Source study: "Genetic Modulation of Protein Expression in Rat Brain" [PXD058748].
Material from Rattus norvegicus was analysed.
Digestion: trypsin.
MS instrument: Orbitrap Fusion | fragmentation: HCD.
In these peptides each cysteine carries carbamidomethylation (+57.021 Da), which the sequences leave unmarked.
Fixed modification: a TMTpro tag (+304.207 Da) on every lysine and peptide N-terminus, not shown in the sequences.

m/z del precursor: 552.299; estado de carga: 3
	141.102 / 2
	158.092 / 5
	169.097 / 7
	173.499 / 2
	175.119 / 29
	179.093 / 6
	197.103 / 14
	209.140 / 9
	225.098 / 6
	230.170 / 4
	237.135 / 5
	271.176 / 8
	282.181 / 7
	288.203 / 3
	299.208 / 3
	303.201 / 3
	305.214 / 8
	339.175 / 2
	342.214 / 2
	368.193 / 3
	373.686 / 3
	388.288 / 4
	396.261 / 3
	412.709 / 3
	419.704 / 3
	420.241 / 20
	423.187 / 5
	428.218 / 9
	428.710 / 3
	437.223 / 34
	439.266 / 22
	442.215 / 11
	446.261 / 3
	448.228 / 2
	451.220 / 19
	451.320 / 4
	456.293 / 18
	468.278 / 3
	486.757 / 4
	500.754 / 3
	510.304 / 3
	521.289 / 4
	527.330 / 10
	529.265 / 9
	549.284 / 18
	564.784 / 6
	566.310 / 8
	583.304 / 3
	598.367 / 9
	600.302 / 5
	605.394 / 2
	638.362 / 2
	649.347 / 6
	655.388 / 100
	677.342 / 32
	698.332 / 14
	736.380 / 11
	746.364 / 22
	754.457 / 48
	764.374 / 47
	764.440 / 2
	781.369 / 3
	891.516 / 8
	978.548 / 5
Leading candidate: DEQSHVGAAPALR (confidence 99%)
Mods: only the fixed ones
Monoisotopic mass: 1653.8759 Da
Matched intensity: 80%
Bonds covered: 11 of 12
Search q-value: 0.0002
Neutral mass: 1653.875 Da
Assignments:
	141.102 / 2 <internal-AP-CO>
	158.092 / 5 <y1-NH3>
	169.097 / 7 <internal-AP>
	173.499 / 2 <unknown>
	175.119 / 29 <y1>
	179.093 / 6 <unknown>
	197.103 / 14 <internal-SH-CO>
	209.140 / 9 <internal-HV-CO>
	225.098 / 6 <internal-SH>
	230.170 / 4 <unknown>
	237.135 / 5 <internal-HV>
	271.176 / 8 <y2-NH3>
	282.181 / 7 <internal-PAL>
	288.203 / 3 <y2>
	299.208 / 3 <unknown>
	303.201 / 3 <unknown>
	305.214 / 8 <intact tag>
	339.175 / 2 <unknown>
	342.214 / 2 <y3-NH3>
	368.193 / 3 <unknown>
	373.686 / 3 <unknown>
	388.288 / 4 <unknown>
	396.261 / 3 <unknown>
	412.709 / 3 <unknown>
	419.704 / 3 <unknown>
	420.241 / 20 <b1>
	423.187 / 5 <unknown>
	428.218 / 9 <unknown>
	428.710 / 3 <unknown>
	437.223 / 34 <unknown>
	439.266 / 22 <y4-NH3>
	442.215 / 11 <b5-H2O++>
	446.261 / 3 <y9++>
	448.228 / 2 <unknown>
	451.220 / 19 <b5++>
	451.320 / 4 <unknown>
	456.293 / 18 <y4>
	468.278 / 3 <unknown>
	486.757 / 4 <unknown>
	500.754 / 3 <b6++>
	510.304 / 3 <y5-NH3>
	521.289 / 4 <a2>
	527.330 / 10 <y5>
	529.265 / 9 <b7++>
	549.284 / 18 <b2>
	564.784 / 6 <b8++>
	566.310 / 8 <unknown>
	583.304 / 3 <unknown>
	598.367 / 9 <y6>
	600.302 / 5 <b9++>
	605.394 / 2 <unknown>
	638.362 / 2 <y7-NH3>
	649.347 / 6 <a3>
	655.388 / 100 <y7>
	677.342 / 32 <b3>
	698.332 / 14 <unknown>
	736.380 / 11 <a4>
	746.364 / 22 <b4-H2O>
	754.457 / 48 <y8>
	764.374 / 47 <b4>
	764.440 / 2 <unknown>
	781.369 / 3 <unknown>
	891.516 / 8 <y9>
	978.548 / 5 <y10>